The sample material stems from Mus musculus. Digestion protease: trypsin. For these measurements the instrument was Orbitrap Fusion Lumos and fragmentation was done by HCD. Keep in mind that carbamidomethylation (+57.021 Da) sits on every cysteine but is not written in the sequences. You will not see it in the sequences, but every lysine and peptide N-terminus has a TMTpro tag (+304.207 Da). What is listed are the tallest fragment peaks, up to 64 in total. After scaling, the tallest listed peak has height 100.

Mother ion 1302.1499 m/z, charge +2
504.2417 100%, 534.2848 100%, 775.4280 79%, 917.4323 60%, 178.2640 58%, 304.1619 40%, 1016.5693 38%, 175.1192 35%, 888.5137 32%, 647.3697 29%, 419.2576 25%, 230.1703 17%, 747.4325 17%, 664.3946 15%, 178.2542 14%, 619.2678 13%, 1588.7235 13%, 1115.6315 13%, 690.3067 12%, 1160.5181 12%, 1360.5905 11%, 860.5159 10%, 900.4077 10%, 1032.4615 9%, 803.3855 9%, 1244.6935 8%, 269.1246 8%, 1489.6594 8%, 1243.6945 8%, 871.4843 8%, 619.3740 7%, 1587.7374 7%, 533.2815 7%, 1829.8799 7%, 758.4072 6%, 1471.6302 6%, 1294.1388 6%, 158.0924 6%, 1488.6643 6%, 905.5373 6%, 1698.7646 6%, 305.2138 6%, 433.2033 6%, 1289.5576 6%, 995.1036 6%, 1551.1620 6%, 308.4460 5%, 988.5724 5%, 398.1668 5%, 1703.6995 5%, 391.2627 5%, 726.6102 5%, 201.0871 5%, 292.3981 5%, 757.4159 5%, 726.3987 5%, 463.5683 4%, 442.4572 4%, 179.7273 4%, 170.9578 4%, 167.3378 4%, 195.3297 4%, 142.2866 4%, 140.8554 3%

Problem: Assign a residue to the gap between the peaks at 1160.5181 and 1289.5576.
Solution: Gap 129.0395: glutamate (E), residue mass 129.0426.

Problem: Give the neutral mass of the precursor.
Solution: 2602.285 Da, where the mass equals 2 times (m/z − 1.00728).

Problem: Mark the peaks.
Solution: 175.1192 is y1 | 304.1619 is y2 | 433.2033 is y3 | 504.2417 is y4 | 619.2678 is y5 | 690.3067 is y6 | 803.3855 is y7 | 917.4323 is y8 | 1032.4615 is y9 | 1160.5181 is y10 | 1289.5576 is y11 | 1360.5905 is y12 | 1488.6643 is y13 | 1587.7374 is y14 | 419.2576 is b1 | 534.2848 is b2 | 647.3697 is b3 | 775.4280 is b4 | 888.5137 is b5 | 1016.5693 is b6 | 1115.6315 is b7 | 1243.6945 is b8 | 158.0924 is y1-NH3 | 900.4077 is y8-NH3 | 1471.6302 is y13-NH3 | 1698.7646 is y15-NH3 | 757.4159 is b4-H2O | 758.4072 is b4-NH3 | 871.4843 is b5-NH3 | 391.2627 is a1 | 619.3740 is a3 | 747.4325 is a4 | 860.5159 is a5 | 988.5724 is a6 | 201.0871 is internal-AE | 305.2138 is cleaved tag | 1244.6935 is b8 iso1 | 1489.6594 is y13 iso1

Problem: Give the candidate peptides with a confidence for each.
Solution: {"NDLQLQVQAEQDNLADAEER": 0.99}

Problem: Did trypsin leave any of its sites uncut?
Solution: Zero.

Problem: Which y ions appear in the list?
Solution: y1, y2, y3, y4, y5, y6, y7, y8, y9, y10, y11, y12, y13 and y14.

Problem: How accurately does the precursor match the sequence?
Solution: The m/z calculates to 1302.1470, so the error is +2.2 ppm.